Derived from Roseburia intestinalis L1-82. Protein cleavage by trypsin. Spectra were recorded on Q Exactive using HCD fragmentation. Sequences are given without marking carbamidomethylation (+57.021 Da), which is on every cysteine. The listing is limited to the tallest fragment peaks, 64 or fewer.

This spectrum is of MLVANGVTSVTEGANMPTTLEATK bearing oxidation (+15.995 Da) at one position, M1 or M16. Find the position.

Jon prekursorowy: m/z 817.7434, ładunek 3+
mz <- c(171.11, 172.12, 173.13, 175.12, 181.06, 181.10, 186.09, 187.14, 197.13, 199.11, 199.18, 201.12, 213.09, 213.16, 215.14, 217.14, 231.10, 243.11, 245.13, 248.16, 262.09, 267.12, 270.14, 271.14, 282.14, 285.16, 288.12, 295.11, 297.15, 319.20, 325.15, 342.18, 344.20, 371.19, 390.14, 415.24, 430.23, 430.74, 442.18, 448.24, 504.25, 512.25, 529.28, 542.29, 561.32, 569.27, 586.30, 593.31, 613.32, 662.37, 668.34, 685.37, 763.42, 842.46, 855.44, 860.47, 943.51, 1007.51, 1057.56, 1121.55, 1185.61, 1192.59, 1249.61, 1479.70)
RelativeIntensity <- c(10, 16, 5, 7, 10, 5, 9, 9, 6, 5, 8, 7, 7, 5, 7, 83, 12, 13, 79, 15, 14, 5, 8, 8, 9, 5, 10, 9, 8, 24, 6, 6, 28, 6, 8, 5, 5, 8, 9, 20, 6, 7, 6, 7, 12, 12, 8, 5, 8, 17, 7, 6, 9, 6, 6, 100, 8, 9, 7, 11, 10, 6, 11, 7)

Looking at b2 at 245.13, b3 at 344.20 and y10 at 1121.55, the match is with M16, not with M1. The modified site is M16, giving MLVANGVTSVTEGANM[+15.9949]PTTLEATK.

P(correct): 0.99
Peak labels:
m/z 171.11: internal VA
m/z 173.13: internal VT-CO
m/z 181.10: internal PT-H2O
m/z 186.09: internal AN
m/z 187.14: internal TL-CO
m/z 197.13: internal TL-H2O
m/z 199.11: internal PT
m/z 201.12: internal VT
m/z 213.09: internal TE-H2O
m/z 213.16: internal LV
m/z 215.14: internal TL
m/z 217.14: a2
m/z 231.10: internal TE
m/z 243.11: internal ANG
m/z 245.13: b2
m/z 248.16: y2
m/z 262.09: internal NM[+15.9949]
m/z 271.14: internal NGV
m/z 285.16: internal VAN
m/z 288.12: internal TEG
m/z 319.20: y3
m/z 342.18: internal VANG
m/z 344.20: b3
m/z 390.14: internal GANM[+15.9949]
m/z 415.24: b4
m/z 430.23: y4-H2O
m/z 430.74: y8(2+)
m/z 448.24: y4
m/z 504.25: y9(2+)
m/z 512.25: b5-NH3
m/z 529.28: b5
m/z 542.29: internal PTTLE
m/z 561.32: y5
m/z 569.27: b6-NH3
m/z 586.30: b6
m/z 613.32: internal PTTLEA
m/z 662.37: y6
m/z 668.34: b7-NH3
m/z 685.37: b7
m/z 763.42: y7
m/z 842.46: y8-H2O
m/z 855.44: b9-H2O
m/z 860.47: y8
m/z 943.51: y9-CH4SO
m/z 1007.51: y9
m/z 1057.56: y10-CH4SO
m/z 1121.55: y10
m/z 1185.61: y12-CH4SO
m/z 1192.59: y11
m/z 1249.61: y12
m/z 1479.70: y14